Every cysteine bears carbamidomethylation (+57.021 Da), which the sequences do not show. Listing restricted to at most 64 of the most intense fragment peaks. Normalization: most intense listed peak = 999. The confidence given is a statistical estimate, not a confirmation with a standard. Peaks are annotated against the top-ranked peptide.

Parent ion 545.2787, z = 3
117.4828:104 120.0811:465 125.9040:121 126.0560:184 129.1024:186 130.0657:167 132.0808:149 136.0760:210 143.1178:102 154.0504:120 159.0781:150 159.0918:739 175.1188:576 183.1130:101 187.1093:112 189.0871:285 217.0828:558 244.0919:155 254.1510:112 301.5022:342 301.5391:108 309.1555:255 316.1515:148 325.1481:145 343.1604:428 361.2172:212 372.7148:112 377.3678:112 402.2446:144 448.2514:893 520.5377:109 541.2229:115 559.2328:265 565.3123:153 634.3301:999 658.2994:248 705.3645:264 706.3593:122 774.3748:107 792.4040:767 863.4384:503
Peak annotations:
175.12  y(1) +R
361.22  y(3) +SV
448.25  y(4) +S
634.33  y(5) +W
705.36  y(6) +A
792.40  y(7) +S
863.44  y(8) +A
217.08  b(2) +SE
316.15  b(3) +V
559.23  b(5) +QD
658.30  b(6) +V
309.16  y(5)-NH3^2+
774.37  y(7)-H2O
541.22  b(5)-H2O
189.09  a(2)
159.08  internal AS
187.11  internal SV
244.09  internal QD
343.16  internal VQD
159.09  imm. W
Match: SEVQDVIASAWSSVR, 99%
Mods: none
Bond coverage: 11 of 14

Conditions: This sample is of Streptomyces peucetius subsp. caesius origin. The digest was prepared with trypsin. Spectra from Q Exactive HF, fragmentation method HCD.